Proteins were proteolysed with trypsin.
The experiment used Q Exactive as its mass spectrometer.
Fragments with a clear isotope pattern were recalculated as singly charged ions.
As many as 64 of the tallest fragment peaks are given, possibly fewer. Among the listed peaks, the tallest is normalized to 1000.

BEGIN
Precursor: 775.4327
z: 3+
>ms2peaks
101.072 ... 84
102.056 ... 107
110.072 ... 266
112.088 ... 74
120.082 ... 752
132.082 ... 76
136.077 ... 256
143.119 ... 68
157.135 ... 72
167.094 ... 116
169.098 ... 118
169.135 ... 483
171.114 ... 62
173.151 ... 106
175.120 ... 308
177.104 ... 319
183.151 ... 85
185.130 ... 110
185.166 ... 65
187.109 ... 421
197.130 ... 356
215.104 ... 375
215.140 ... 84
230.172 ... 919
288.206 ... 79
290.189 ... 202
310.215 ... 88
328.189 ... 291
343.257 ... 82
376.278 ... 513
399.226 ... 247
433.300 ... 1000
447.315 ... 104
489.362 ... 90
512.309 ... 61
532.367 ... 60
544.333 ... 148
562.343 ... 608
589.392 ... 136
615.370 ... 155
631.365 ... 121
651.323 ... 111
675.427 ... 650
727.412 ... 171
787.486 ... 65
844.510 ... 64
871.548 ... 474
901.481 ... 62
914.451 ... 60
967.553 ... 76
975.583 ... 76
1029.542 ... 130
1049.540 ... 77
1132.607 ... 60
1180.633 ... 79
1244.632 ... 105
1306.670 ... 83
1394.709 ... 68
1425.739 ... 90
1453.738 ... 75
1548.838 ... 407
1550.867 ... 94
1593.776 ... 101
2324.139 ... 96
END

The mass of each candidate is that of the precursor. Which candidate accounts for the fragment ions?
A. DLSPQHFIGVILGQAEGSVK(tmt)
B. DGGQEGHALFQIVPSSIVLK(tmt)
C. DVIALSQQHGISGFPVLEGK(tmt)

Answer: C

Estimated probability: 0.99
Peak labels: 433.300 [y2], 230.172 [whole tag], 120.082 [F immonium], 675.427 [y4], 562.343 [y3], 376.278 [y1], 169.135 [int(PV-CO)], 871.548 [y6], 187.109 [a2], 215.104 [b2], 197.130 [int(PV)], 328.189 [b3], 110.072 [H immonium], 399.226 [b4], 544.333 [y3-H2O], 185.130 [int(IA)], 102.056 [E immonium], 310.215 [int(PVL)], 101.072 [Q immonium], 1306.670 [b13], 1049.540 [b10], 1453.738 [b14], 157.135 [int(IA-CO)], 143.119 [int(GI-CO)], 171.114 [int(GI)], 512.309 [b5]